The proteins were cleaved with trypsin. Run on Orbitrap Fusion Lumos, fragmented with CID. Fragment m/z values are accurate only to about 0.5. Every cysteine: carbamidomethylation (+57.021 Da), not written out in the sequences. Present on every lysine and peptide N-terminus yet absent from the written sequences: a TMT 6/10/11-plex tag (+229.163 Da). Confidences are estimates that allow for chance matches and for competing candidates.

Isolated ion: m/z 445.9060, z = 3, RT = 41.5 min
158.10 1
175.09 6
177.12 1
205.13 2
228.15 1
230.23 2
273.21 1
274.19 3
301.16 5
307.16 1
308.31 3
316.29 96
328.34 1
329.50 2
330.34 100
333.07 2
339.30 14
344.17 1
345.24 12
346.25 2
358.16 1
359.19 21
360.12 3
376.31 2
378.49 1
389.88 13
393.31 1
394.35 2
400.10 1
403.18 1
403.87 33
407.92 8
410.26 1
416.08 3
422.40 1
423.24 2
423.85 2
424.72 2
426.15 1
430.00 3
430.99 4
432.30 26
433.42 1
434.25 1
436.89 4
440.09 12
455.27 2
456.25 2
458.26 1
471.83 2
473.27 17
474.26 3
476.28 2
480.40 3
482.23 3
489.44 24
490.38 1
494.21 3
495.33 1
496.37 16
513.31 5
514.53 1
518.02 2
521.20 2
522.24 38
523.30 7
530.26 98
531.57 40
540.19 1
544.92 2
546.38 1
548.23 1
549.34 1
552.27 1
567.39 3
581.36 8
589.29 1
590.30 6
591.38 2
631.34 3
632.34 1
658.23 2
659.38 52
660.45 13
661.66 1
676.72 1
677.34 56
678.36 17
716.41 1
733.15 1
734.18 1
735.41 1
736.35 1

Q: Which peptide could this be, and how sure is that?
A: {"EYHFGQAVR": 0.99}

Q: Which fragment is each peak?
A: 330.34 is b3 2+, 530.26 is y5, 677.34 is y6, 659.38 is b3, 531.57 is b7 2+, 522.24 is b2, 403.87 is b4 2+, 432.30 is b5 2+, 489.44 is y8 2+, 359.19 is b1, 473.27 is y4, 678.36 is y6 13C, 496.37 is b6 2+, 339.30 is y6 2+, 660.45 is b3 13C, 345.24 is y3, 440.09 is p-H2O 3+, 407.92 is y7 2+, 581.36 is b8 2+, 523.30 is b2 13C, 175.09 is y1, 274.19 is y2, 631.34 is a3, 474.26 is y4 13C, 360.12 is b1 13C, 494.21 is a2

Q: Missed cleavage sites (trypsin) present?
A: None.

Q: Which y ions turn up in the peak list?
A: y1, y2, y3, y4, y5, y6, y7 and y8.